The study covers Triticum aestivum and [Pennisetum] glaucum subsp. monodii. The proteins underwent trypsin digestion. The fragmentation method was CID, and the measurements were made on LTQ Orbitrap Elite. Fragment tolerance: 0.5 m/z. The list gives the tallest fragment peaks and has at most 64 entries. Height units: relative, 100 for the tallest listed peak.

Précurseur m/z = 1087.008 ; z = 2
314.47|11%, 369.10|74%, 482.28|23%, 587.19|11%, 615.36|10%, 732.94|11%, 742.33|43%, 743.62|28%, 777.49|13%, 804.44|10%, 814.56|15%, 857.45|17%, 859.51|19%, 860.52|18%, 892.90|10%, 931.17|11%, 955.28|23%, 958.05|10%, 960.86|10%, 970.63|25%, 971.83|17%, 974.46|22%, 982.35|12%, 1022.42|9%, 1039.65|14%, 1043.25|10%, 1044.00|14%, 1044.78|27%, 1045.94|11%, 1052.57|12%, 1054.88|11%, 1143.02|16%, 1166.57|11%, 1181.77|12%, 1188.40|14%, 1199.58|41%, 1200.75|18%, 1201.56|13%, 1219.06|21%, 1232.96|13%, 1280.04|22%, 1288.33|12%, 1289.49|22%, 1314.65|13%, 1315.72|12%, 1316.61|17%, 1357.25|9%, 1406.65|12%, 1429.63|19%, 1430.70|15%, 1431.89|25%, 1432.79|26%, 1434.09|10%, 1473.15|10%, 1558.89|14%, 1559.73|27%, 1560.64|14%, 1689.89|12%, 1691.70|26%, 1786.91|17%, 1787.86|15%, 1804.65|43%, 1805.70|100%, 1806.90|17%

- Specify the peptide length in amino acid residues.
  Number of residues: 19.

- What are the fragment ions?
  - 369.10: y3 +PPR
- 482.28: y4 +L
- 742.33: y6 +FL
- 857.45: y7 +D
- 970.63: y8 +L
- 1199.58: y11 +GGD
- 1314.65: y12 +D
- 1429.63: y13 +D
- 1558.89: y14 +E
- 615.36: b5
- 859.51: b7 +ED
- 974.46: b8 +D
- 1316.61: b12
- 1691.70: b15 +DFL
- 1804.65: b16 +L
- 587.19: a5
- 1200.75: y11 13C
- 1315.72: y12 13C
- 1430.70: y13 13C

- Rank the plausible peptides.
  WGELEEDDGGDLDFLLPPR, probability 0.99